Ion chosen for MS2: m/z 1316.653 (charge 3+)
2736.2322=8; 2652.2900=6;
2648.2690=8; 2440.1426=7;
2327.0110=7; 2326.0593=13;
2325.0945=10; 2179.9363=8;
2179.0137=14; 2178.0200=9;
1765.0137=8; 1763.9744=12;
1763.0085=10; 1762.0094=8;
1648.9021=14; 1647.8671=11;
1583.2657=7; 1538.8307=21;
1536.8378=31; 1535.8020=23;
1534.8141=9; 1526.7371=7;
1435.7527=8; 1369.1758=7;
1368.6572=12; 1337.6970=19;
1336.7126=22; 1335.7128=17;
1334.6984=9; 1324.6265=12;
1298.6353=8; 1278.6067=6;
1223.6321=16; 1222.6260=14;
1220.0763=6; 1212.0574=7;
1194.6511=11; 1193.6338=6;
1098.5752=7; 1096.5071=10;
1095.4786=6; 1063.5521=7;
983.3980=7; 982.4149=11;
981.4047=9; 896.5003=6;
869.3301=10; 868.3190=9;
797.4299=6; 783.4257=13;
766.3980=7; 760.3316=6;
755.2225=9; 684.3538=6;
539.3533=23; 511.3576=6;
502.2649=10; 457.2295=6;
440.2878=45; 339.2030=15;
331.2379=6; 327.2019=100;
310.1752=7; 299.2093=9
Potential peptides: {"NLVLVDELDSLSPILFCQIADLANEDTPQLYVACGR": "60%"}
Precursor neutral mass: 3946.937 Da
Matched peaks:
a3: 299.2093
b3-NH3: 310.1752
b3: 327.2019
internal PQL: 339.2030
b4: 440.2878
internal LVDE: 457.2295
internal PQLY: 502.2649
a5: 511.3576
b5: 539.3533
y14-NH3(2+): 760.3316
b7-NH3: 766.3980
b7: 783.4257
b8: 896.5003
b10: 1098.5752
b11-H2O: 1193.6338
y22-NH3(2+): 1212.0574
y25(2+): 1369.1758
y28(2+): 1526.7371
y29(2+): 1583.2657
y22: 2440.1426

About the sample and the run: Derived from Cricetulus griseus. Recorded for this sample: strain: CHO-K1 (monoclonal antibody producing); material: cells; medium: SFM-II; treatment: 37 °C (no shift). Proteins were digested with trypsin. Instrument = Orbitrap Eclipse; fragmentation = HCD.